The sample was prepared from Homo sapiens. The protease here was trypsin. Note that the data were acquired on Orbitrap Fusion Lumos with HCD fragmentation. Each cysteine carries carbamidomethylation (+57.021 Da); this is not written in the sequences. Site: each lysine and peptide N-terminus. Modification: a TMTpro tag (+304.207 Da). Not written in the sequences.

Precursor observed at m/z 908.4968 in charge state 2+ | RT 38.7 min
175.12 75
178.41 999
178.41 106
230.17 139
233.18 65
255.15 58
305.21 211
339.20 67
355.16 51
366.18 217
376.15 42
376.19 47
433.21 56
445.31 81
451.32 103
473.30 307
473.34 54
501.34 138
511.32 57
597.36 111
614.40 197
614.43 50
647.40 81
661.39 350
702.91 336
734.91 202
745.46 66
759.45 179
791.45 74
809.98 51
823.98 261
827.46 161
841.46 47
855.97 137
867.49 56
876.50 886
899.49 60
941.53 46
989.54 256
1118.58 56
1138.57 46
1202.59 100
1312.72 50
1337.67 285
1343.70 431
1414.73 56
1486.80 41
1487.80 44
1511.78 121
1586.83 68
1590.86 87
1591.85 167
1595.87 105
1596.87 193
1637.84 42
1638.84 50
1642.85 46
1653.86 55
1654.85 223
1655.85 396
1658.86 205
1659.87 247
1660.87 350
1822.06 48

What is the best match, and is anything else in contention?
PAPQEPYDVVLQR
Probability correct: 0.99

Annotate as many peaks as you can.
175.12 (y1); 305.21 (cleaved tag); 445.31 (a2); 473.30 (b2); 614.40 (y5); 827.46 (b5); 899.49 (p-H2O^2+); 989.54 (y8); 1118.58 (y9); 1202.59 (b8); 1343.70 (y11); 1414.73 (y12)

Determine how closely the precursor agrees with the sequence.
With a calculated m/z of 908.4998, the error comes to -3.4 ppm.

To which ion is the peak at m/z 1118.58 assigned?
The signal at m/z 1118.58 corresponds to y9, namely the last 9 residues (EPYDVVLQR), charge 1+.

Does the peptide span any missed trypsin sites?
No.

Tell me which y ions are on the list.
y1, y5, y8, y9, y11 and y12.